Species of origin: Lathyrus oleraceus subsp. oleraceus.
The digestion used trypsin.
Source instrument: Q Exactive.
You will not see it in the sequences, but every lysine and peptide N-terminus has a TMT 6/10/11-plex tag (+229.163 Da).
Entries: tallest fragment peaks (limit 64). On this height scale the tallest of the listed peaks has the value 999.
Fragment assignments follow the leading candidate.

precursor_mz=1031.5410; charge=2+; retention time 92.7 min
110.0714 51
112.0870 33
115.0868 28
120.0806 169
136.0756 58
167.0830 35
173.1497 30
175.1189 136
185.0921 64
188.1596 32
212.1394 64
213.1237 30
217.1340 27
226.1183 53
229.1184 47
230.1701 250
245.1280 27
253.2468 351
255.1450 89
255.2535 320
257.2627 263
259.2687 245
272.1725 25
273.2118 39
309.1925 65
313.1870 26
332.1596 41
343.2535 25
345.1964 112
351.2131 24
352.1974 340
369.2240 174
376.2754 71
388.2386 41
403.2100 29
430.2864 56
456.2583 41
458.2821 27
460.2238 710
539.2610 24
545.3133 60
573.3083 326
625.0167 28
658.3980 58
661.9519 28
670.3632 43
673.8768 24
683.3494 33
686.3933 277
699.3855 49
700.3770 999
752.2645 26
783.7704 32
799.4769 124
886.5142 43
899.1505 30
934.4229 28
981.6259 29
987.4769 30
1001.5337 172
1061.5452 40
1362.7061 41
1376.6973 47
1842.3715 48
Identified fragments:
ion	m/z
y1 +R	175.12
y2 +P	272.17
y3 +P	369.22
y4 +S	456.26
y6 +PF	700.38
y9 +VFD	1061.55
y12 +LSD	1376.70
b1 +D	345.20
b2 +D	460.22
b3 +L	573.31
b4 +L	686.39
b5 +L	799.48
b6 +S	886.51
b7 +D	1001.53
b10 +VFD	1362.71
y2-17	255.15
y3-18	351.21
y3-17	352.20
y6-17	683.35
a3	545.31
a4	658.40
int(SP-18)	167.08
int(SP)	185.09
int(PF-28)	217.13
int(DL)	229.12
int(PF)	245.13
int(PFS)	332.16
R-17 immonium	112.09
F immonium	120.08
whole tag	230.17
First choice: DDLLLSDVFDPFSPPR (very high, 99%)
PTMs: only the fixed ones
Elemental formula: C92[13C]4H145N20[15N]O29
Monoisotopic mass: 2061.0622 Da
Precursor mass error: +2.6 ppm
Intensity explained: 66%
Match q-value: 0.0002
Observed mass: 2061.067 Da